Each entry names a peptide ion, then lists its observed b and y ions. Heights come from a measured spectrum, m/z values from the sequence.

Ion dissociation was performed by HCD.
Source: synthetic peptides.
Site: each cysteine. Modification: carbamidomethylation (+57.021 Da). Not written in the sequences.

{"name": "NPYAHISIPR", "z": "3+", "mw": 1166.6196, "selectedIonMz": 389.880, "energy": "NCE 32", "mzs": [136.589,175.119,272.172,293.190,361.719,375.166,385.256,397.238,472.288,478.769,527.296,585.372,722.431,793.468,956.531], "intensities": [0.030,0.240,0.480,0.020,0.260,0.040,0.130,0.240,1.000,0.090,0.040,0.480,0.070,0.050,0.010], "ion": ["y2^2","y1","y2","y5^2","y6^2","b3","y3","y7^2","y4","y8^2","y9^2","y5","y6","y7","y8"]}

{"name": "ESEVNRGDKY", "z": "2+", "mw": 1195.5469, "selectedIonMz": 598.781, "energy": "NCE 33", "mzs": [182.081,217.082,310.176,346.124,376.688,425.203,426.222,482.225,490.743,508.244,534.259,638.326,715.337,752.369,772.358,851.437,887.385,980.480,1015.480,1067.512], "intensities": [0.494,0.398,0.506,0.337,0.036,0.048,0.181,0.181,0.313,0.723,0.663,0.157,0.108,0.988,0.084,0.940,1.000,0.735,0.446,0.277], "ion": ["y1","b2","y2","b3","y6^2","y3","y7^2","y4","y8^2","b9^2","y9^2","y5","b6","y6","b7","y7","b8","y8","b9","y9"]}

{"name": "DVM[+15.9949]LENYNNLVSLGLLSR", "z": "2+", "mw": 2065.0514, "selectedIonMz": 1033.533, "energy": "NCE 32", "mzs": [175.119,215.103,262.151,362.138,375.235,475.222,488.319,545.341,604.265,658.425,718.308,745.457,844.525,881.371,957.609,1071.652,1109.457,1185.695,1222.541,1348.758,1462.801,1591.844,1704.928], "intensities": [0.100,0.130,0.240,0.860,0.230,0.200,0.090,0.570,0.140,0.190,0.050,1.000,0.420,0.120,0.180,0.200,0.020,0.390,0.070,0.220,0.310,0.120,0.040], "ion": ["y1","b2","y2","b3","y3","b4","y4","y5","b5","y6","b6","y7","y8","b7","y9","y10","b9","y11","b10","y12","y13","y14","y15"]}

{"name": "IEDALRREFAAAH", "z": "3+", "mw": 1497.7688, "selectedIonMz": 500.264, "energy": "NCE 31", "mzs": [156.077,227.114,243.134,358.161,492.267,571.315,601.320,628.828,636.838,672.357,693.350], "intensities": [1.000,0.077,0.038,0.077,0.077,0.077,0.038,0.154,0.423,0.961,0.192], "ion": ["y1","y2","b2","b3","b8^2","y10^2","b10^2","y11^2","b11^2","b12^2","y12^2"]}

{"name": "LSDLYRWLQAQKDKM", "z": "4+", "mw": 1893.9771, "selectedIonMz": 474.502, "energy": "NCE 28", "mzs": [150.058,201.123,278.153,316.150,360.689,393.180,424.718,467.743,489.591,521.275,527.285,565.628,574.300,594.638,649.334,652.351,720.371,733.882,790.424,847.938,848.429,934.478], "intensities": [0.080,0.120,0.030,0.030,0.030,0.020,0.020,0.030,0.030,0.040,0.120,0.330,0.010,1.000,0.030,0.040,0.110,0.150,0.120,0.030,0.080,0.040], "ion": ["y1","b2","y2","b3","y6^2","y3","y7^2","b7^2","y11^3","y4","y12^3","y13^3","y9^2","y14^3","y5","y10^2","y6","y11^2","y12^2","y13^2","y7","b7"]}

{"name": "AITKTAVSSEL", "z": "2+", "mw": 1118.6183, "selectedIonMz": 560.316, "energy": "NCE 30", "mzs": [132.102,185.128,261.145,286.176,348.177,414.271,435.209,515.319,534.277,586.356,685.424,772.456,834.457,859.488,935.504,988.531], "intensities": [1.000,0.700,0.190,0.310,0.120,0.040,0.120,0.090,0.100,0.280,0.590,0.260,0.130,0.240,0.520,0.340], "ion": ["y1","b2","y2","b3","y3","b4","y4","b5","y5","b6","b7","b8","y8","b9","y9","b10"]}

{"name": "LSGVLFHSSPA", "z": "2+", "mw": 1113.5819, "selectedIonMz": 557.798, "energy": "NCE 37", "mzs": [187.108,201.123,258.145,274.140,357.213,470.297,498.231,513.274,617.366,645.299,754.425,758.383,841.457,857.452,914.473,928.489,1001.505], "intensities": [1.000,0.350,0.160,0.080,0.170,0.030,0.420,0.010,0.020,0.190,0.050,0.150,0.030,0.030,0.130,0.030,0.170], "ion": ["y2","b2","b3","y3","b4","b5","y5","b10^2","b6","y6","b7","y7","b8","y8","y9","b9","y10"]}

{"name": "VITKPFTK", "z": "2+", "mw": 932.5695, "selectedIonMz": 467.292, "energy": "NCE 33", "mzs": [147.113,213.160,248.160,314.207,361.216,395.229,417.758,492.282,620.377,721.424,834.508], "intensities": [0.070,0.210,0.140,0.020,0.070,0.040,0.150,1.000,0.130,0.750,0.120], "ion": ["y1","b2","y2","b3","y6^2","y3","y7^2","y4","y5","y6","y7"]}

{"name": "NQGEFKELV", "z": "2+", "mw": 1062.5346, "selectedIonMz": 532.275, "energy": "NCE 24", "mzs": [118.086,231.170,243.109,360.213,417.193,429.173,473.735,488.308,576.241,635.376,764.419,821.440,833.379,946.463], "intensities": [0.300,0.130,0.710,0.020,0.130,0.100,0.290,0.100,0.050,0.220,0.090,1.000,0.340,0.250], "ion": ["y1","y2","b2","y3","b7^2","b4","b8^2","y4","b5","y5","y6","y7","b7","b8"]}

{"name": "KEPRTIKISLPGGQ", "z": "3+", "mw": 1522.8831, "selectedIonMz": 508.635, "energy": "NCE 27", "mzs": [147.076,204.098,258.145,261.119,358.172,427.266,471.256,483.808,527.324,583.866,632.393,633.880,660.904,671.372,689.414,698.401,725.430], "intensities": [0.860,0.350,0.040,0.120,0.860,0.050,0.030,0.060,0.100,0.980,0.150,0.560,0.410,0.020,1.000,0.330,0.030], "ion": ["y1","y2","b2","y3","y4","b7^2","y5","b8^2","b9^2","b10^2","b11^2","y12^2","b12^2","y7","b13^2","y13^2","b6"]}

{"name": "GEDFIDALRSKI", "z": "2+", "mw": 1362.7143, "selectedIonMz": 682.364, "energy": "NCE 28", "mzs": [132.102,187.071,260.197,302.098,347.229,449.167,458.285,503.330,531.819,562.251,589.332,616.414,616.817,653.854,677.278,687.451,748.315,802.478,861.399,915.562,1017.500,1062.631,1104.532,1177.658,1232.627], "intensities": [0.020,0.180,0.050,0.520,0.090,0.410,0.060,0.180,0.330,0.210,0.440,0.160,0.150,0.050,0.080,0.400,0.060,1.000,0.030,0.450,0.100,0.100,0.060,0.090,0.020], "ion": ["y1","b2","y2","b3","y3","b4","y8^2","y4","y9^2","b5","y10^2","y5","b11^2","y11^2","b6","y6","b7","y7","b8","y8","b9","y9","b10","y10","b11"]}

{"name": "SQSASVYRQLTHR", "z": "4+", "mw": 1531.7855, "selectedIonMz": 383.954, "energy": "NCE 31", "mzs": [156.593,175.119,216.098,312.178,325.182,358.205,387.216,405.738,413.226,487.270,526.310,536.804,580.320,615.839,654.368,659.355], "intensities": [0.020,0.280,0.110,0.140,0.010,0.010,0.030,0.070,0.120,0.520,0.050,0.280,1.000,0.200,0.050,0.020], "ion": ["y2^2","y1","b2","y2","y7^3","y8^3","y9^3","y6^2","y3","y7^2","y4","y8^2","y9^2","y10^2","y5","y11^2"]}

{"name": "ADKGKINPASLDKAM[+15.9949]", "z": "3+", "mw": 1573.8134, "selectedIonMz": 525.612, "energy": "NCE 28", "mzs": [166.053,187.071,237.090,297.152,315.166,340.668,364.208,365.185,372.188,412.735,424.713,448.253,480.212,481.734,491.769,500.283,548.311,593.296,602.324,605.825,613.367,630.834,669.872,680.328,694.882,705.391,727.410,751.365,752.395,848.418,895.500], "intensities": [0.130,0.110,0.090,0.060,0.050,0.020,0.070,0.090,0.020,0.180,0.550,0.700,0.280,0.030,0.130,0.040,0.030,0.230,0.010,0.030,0.070,0.240,0.030,1.000,0.140,0.050,0.160,0.120,0.070,0.110,0.010], "ion": ["y1","b2","y2","y5^2","b3","y6^2","b7^2","y3","b4","b8^2","y8^2","b9^2","y4","y9^2","b10^2","b5","b11^2","y5","y11^2","b12^2","b6","y12^2","b13^2","y6","y13^2","b14^2","b7","y7","y14^2","y8","b9"]}